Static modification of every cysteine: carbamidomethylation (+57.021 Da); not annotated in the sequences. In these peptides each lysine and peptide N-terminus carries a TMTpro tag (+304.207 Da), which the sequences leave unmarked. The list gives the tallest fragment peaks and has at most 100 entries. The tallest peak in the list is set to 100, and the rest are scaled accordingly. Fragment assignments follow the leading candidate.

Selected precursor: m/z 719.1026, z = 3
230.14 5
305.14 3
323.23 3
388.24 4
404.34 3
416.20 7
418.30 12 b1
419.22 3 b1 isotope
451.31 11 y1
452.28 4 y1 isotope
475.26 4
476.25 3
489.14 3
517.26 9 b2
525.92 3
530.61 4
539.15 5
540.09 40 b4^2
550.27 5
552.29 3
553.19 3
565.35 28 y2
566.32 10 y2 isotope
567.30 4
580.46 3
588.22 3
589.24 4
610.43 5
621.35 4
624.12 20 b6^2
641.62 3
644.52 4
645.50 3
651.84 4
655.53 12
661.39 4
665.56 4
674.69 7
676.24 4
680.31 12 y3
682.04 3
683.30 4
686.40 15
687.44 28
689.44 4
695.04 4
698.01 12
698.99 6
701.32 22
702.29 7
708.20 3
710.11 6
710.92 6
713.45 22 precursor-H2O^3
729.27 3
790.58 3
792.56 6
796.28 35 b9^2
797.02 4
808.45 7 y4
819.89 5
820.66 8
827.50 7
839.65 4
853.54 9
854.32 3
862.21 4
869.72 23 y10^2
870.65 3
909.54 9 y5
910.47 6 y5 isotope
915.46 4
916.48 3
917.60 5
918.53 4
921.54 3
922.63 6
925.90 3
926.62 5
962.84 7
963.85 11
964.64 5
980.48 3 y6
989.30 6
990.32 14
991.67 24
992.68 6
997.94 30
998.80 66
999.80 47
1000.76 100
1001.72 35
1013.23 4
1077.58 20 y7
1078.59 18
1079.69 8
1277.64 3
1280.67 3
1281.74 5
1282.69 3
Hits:
1. IVKEPATQDNK, 99%
PTMs: only the fixed ones | Explained intensity: 27% | Backbone bonds with an ion: 9 of 10 | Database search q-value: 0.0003 | Neutral mass: 2154.286 Da

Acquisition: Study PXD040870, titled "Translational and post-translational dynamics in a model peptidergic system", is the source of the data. The sample was prepared from Rattus norvegicus. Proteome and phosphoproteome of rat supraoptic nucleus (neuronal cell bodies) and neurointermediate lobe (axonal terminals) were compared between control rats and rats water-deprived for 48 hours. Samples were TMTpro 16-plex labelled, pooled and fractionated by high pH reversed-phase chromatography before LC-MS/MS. Proteins were subjected to digestion with trypsin. Instrument: Orbitrap Fusion Lumos; fragmentation: CID. Fragment tolerance: 0.5 m/z.